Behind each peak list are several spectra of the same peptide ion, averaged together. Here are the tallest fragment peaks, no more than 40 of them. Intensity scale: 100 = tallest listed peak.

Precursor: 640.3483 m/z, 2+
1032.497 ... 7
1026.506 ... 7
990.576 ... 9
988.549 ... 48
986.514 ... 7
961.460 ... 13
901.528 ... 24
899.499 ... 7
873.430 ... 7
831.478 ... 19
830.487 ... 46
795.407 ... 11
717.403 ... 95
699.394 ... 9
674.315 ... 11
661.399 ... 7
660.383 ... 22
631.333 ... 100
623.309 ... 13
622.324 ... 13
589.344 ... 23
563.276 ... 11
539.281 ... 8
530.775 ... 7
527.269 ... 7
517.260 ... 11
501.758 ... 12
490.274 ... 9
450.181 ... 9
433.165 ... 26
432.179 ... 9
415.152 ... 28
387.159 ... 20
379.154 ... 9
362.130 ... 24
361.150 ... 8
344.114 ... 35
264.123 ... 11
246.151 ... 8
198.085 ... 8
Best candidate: QYSALGAVTLEK [99%]
Theoretical neutral mass: 1278.6820 Da
Order taken from the database: Q1-Y2, T9-K12
Fragment ions: 361.15 = b3-18 | 362.13 = b3-17 | 379.15 = b3 | 432.18 = b4-18 | 433.17 = b4-17 | 450.18 = b4 | 490.27 = y4 | 563.28 = b5 | 589.34 = y5 | 631.33 = precursor-18^2 | 660.38 = y6 | 674.32 = b7-17 | 699.39 = y7-18 | 717.40 = y7 | 830.49 = y8 | 831.48 = y8 13C | 873.43 = b9-18 | 901.53 = y9 | 986.51 = b10-18 | 988.55 = y10

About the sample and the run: Taxon: Zea mays. The spectra were recorded with CID fragmentation.